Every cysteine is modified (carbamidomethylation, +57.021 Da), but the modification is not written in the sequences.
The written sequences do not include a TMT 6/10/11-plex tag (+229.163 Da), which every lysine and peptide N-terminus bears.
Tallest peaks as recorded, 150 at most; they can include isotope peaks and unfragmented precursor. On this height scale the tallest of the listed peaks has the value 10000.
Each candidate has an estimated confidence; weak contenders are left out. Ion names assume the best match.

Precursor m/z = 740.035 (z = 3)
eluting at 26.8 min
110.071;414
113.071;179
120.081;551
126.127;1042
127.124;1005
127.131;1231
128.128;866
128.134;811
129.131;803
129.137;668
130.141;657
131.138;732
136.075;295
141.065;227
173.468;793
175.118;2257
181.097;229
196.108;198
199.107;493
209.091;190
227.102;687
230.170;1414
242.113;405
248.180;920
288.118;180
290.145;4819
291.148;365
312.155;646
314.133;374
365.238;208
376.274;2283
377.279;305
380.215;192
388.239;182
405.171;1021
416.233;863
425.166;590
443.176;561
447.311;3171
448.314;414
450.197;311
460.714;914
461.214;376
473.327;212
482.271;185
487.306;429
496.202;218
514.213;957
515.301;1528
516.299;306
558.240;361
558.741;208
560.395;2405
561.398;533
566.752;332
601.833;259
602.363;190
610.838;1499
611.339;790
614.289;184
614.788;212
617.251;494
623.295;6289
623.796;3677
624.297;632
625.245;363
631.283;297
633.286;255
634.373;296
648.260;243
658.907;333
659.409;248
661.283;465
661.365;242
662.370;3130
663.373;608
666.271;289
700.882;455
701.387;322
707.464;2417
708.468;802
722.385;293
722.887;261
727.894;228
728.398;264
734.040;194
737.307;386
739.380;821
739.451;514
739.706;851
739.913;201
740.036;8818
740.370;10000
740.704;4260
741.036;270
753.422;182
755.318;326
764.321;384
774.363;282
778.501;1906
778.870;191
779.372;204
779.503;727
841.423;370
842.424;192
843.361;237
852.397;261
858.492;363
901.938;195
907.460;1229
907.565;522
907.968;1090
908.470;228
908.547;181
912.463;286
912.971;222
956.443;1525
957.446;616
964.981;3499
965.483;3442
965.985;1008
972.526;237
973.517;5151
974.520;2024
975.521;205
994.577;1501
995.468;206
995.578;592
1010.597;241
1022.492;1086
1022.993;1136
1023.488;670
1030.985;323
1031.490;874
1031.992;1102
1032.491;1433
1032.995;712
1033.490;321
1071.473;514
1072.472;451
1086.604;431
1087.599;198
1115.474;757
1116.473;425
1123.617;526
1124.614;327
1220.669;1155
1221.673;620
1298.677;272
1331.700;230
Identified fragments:
740.370  prec+++ iso1
740.036  prec+++
623.295  y10++
973.517  b7+
290.145  y2+
740.704  prec+++ iso2
623.796  y10++ iso1
964.981  b15++
965.483  b15++ iso1
662.370  b4+
175.118  y1+
974.520  b7+ iso1
515.301  b3+
230.170  intact tag
127.131  tag reporter
907.460  b14++
1022.993  b16++ iso1
907.968  b14++ iso1
1022.492  b16++
126.127  tag reporter
405.171  y3+
965.985  b15++ iso2
127.124  tag reporter
460.714  y7++
128.128  tag reporter
416.233  b2+
128.134  tag reporter
129.131  tag reporter
1115.474  y9-NH3+
131.138  tag reporter
1023.488  b16++ iso2
129.137  tag reporter
130.141  tag reporter
312.155  internal PVD
624.297  y10++ iso2
663.373  b4+ iso1
120.081  immonium F
617.251  y5+
1086.604  b8+
487.306  a3+
1116.473  y9-NH3+ iso1
764.321  y6+
461.214  y7++ iso1
291.148  y2+ iso1
858.492  b6+
558.240  y9-NH3++
566.752  y9++
634.373  a4+
1298.677  b10+
741.036  prec+++ iso3
728.398  b11++ iso1
852.397  y14++
727.894  b11++
908.470  b14++ iso2
614.788  y10-H2O++ iso1
558.741  y9-NH3++ iso1
975.521  b7+ iso2
779.372  y13++ iso1
1087.599  b8+ iso1
901.938  y15++
778.870  y13++
482.271  internal IPDR
614.289  y10-H2O++
388.239  a2+
Peptide matches:
#1 GEVFPVDIPDRFPDDDR (confident, 99%)
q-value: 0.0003
Taxon: Chaetomium thermophilum
Neutral mass: 2217.083 Da
Order not shown by the fragments: G1-E2, P5-V6, P9-D10, P13-D14

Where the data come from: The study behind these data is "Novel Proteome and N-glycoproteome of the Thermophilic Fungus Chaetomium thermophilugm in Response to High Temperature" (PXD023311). The sample was obtained from Thermochaetoides thermophila. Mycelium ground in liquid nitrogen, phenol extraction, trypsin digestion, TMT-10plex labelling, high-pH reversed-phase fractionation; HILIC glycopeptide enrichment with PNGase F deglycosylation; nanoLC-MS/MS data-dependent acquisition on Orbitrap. Sample details: strain: CGMCC 3.17990; material: mycelium; medium: CCM medium; time: 3 days growth; temperature: 30, 50 and 55 °C mixed in one TMT set; fraction: 6. Proteolytic enzyme: trypsin. The peptide ions were fragmented by HCD; the mass spectrometer was Q Exactive Plus.